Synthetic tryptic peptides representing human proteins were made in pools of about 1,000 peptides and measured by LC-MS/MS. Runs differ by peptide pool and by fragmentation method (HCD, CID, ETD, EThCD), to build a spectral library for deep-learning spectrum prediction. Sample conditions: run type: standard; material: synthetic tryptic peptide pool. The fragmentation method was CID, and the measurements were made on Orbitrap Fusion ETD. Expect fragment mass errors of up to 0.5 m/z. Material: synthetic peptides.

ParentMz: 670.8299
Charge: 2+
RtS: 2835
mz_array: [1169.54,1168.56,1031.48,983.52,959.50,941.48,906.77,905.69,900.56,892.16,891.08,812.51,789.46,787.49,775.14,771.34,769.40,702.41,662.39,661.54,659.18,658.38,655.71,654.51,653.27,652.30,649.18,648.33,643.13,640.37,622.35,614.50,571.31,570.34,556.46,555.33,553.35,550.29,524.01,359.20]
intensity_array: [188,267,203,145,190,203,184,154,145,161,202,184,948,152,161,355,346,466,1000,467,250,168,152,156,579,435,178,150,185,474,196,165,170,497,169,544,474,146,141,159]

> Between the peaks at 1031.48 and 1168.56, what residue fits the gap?
Here the gap is 137.08, a match for histidine (H) with its residue mass of 137.06.

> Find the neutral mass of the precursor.
The calculation (m/z − 1.00728) × 2 returns 1339.645 Da.

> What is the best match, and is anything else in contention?
NGDLEEIFLHPG
Certainty: high, 99%

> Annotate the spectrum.
570.34 -> y5; 571.31 -> y5+i; 658.38 -> b6; 661.54 -> precursor-18^2; 771.34 -> b7; 812.51 -> y7; 941.48 -> y8; 1031.48 -> b9; 1168.56 -> b10; 1169.54 -> y10

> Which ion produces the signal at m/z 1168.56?
m/z 1168.56 is due to b10, that is, the first 10 residues (NGDLEEIFLH), charge 1+.

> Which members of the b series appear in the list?
b6, b7, b9 and b10.

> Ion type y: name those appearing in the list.
y5, y7, y8 and y10.